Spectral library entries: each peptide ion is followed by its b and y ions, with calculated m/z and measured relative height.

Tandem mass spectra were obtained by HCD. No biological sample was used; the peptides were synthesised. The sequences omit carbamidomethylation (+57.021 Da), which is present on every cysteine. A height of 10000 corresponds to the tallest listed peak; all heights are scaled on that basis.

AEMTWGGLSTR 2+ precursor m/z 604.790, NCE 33
175.119 600 [y1]
201.087 5601 [b2]
276.167 300 [y2]
332.127 800 [b3]
363.199 1000 [y3]
388.706 300 [y7²⁺]
433.175 800 [b4]
439.230 100 [y8²⁺]
476.283 300 [y4]
504.750 100 [y9²⁺]
533.304 1801 [y5]
590.326 10000 [y6]
776.405 7402 [y7]
877.453 5000 [y8]
1008.493 2600 [y9]

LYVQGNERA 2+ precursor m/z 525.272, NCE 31
246.156 400 [y2]
277.155 8301 [b2]
337.664 800 [y6²⁺]
375.199 100 [y3]
376.223 1000 [b3]
387.199 1801 [y7²⁺]
468.730 400 [y8²⁺]
489.242 500 [y4]
504.282 100 [b4]
546.263 6699 [y5]
674.322 8799 [y6]
773.390 10000 [y7]
936.453 1400 [y8]

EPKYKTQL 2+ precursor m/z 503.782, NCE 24
132.102 200 [y1]
227.103 200 [b2]
260.160 500 [y2]
361.208 600 [y3]
390.734 2800 [y6²⁺]
438.235 4199 [b7²⁺]
439.261 10000 [y7²⁺]
489.303 700 [y4]
646.356 100 [b5]
652.366 1300 [y5]
780.461 600 [y6]
875.462 100 [b7]

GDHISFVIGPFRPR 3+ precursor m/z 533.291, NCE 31
175.119 200 [y1]
272.172 300 [y2]
310.115 3401 [b3]
336.701 300 [y5²⁺]
365.211 600 [y6²⁺]
421.753 500 [y7²⁺]
423.199 700 [b4]
471.288 400 [y8²⁺]
510.231 200 [b5]
544.822 1100 [y9²⁺]
588.338 10000 [y10²⁺]
644.880 5400 [y11²⁺]
657.299 100 [b6]
672.394 300 [y5]
712.378 700 [b13²⁺]
713.409 400 [y12²⁺]
729.415 600 [y6]
756.367 300 [b7]
842.500 200 [y7]

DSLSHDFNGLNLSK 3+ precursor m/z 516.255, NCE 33
147.113 5898 [y1]
203.066 5386 [b2]
231.140 256 [y4²⁺]
234.145 9741 [y2]
287.682 256 [y5²⁺]
316.150 128 [b3]
347.229 3845 [y3]
461.272 10000 [y4]
487.204 897 [b9²⁺]
540.241 641 [b5]
572.791 5127 [y10²⁺]
574.356 2051 [y5]
616.307 4231 [y11²⁺]
631.377 5771 [y6]
655.268 2051 [b6]
657.310 641 [b12²⁺]
672.849 3462 [y12²⁺]
716.365 897 [y13²⁺]
745.420 2435 [y7]
802.337 1410 [b7]
892.489 1154 [y8]
916.380 256 [b8]
973.401 1923 [b9]
1007.516 2307 [y9]
1144.575 256 [y10]

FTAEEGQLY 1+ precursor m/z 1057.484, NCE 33
182.081 4316 [y1]
249.123 5156 [b2]
295.165 4946 [y2]
320.160 2421 [b3]
423.224 842 [y3]
449.203 10000 [b4]
480.245 421 [y4]
578.246 6841 [b5]
609.288 526 [y5]
635.267 2632 [b6]
738.330 316 [y6]
763.326 4946 [b7]
809.368 316 [y7]
876.410 2211 [b8]

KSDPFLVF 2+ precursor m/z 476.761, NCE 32
166.086 10000 [y1]
216.134 100 [b2]
265.155 2200 [y2]
288.145 100 [b5²⁺]
331.161 2300 [b3]
428.214 1000 [b4]
575.282 5498 [b5]
688.366 9502 [b6]
787.435 2400 [b7]

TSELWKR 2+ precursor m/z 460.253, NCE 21
175.119 3201 [y1]
189.087 6099 [b2]
301.692 400 [y4²⁺]
303.214 2500 [y2]
318.130 3999 [b3]
366.214 7900 [y5²⁺]
409.730 10000 [y6²⁺]
431.214 2300 [b4]
489.293 8101 [y3]
602.377 6602 [y4]
617.293 900 [b5]
731.420 7998 [y5]
745.388 100 [b6]
818.452 1500 [y6]

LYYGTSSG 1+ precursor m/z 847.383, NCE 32
163.071 1200 [y2]
250.103 1801 [y3]
277.155 10000 [b2]
351.151 1500 [y4]
408.173 1100 [y5]
440.218 800 [b3]
497.239 600 [b4]
571.236 2600 [y6]

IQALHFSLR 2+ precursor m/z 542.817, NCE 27
175.119 919 [y1]
242.150 10000 [b2]
288.203 2041 [y2]
313.187 3062 [b3]
330.185 714 [y5²⁺]
375.235 714 [y3]
386.727 510 [y6²⁺]
422.245 2654 [y7²⁺]
426.271 510 [b4]
486.275 3062 [y8²⁺]
522.303 2041 [y4]
563.330 714 [b5]
659.362 4185 [y5]
710.398 306 [b6]
772.446 2245 [y6]
843.484 7651 [y7]
910.515 204 [b8]
971.542 612 [y8]

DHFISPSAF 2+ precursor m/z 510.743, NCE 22
166.086 10000 [y1]
237.123 2900 [y2]
253.093 300 [b2]
324.155 100 [y3]
392.685 300 [b7²⁺]
400.162 800 [b3]
421.208 1600 [y4]
428.203 800 [b8²⁺]
508.240 600 [y5]
513.246 1899 [b4]
600.278 3201 [b5]
697.330 200 [b6]
784.362 3501 [b7]
855.400 7598 [b8]

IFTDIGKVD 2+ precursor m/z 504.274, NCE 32
134.045 700 [y1]
233.113 1000 [y2]
261.160 5400 [b2]
361.208 2600 [y3]
362.207 1000 [b3]
418.230 6899 [y4]
477.234 1100 [b4]
531.314 5200 [y5]
646.341 3301 [y6]
647.340 800 [b6]
747.388 10000 [y7]
894.457 3601 [y8]

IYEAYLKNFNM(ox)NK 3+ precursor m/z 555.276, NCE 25
147.113 100 [y1]
261.156 200 [y2]
277.155 1700 [b2]
406.197 300 [b3]
456.224 200 [y7²⁺]
477.234 200 [b4]
512.766 400 [y8²⁺]
522.234 200 [y4]
594.298 1000 [y9²⁺]
629.816 2400 [y10²⁺]
640.298 100 [b5]
669.302 200 [y5]
694.337 10000 [y11²⁺]
775.869 6802 [y12²⁺]
783.345 700 [y6]
911.440 400 [y7]
1024.524 100 [y8]

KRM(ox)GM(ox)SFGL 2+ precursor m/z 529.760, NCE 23
132.102 500 [y1]
189.123 1500 [y2]
285.203 600 [b2]
318.651 200 [b5²⁺]
336.192 1000 [y3]
362.167 500 [b6²⁺]
423.224 600 [y4]
435.702 10000 [b7²⁺]
464.212 5898 [b8²⁺]
489.260 3501 [b4]
636.296 1100 [b5]
723.328 700 [b6]
774.316 500 [y7]
870.396 800 [b7]
930.417 1400 [y8]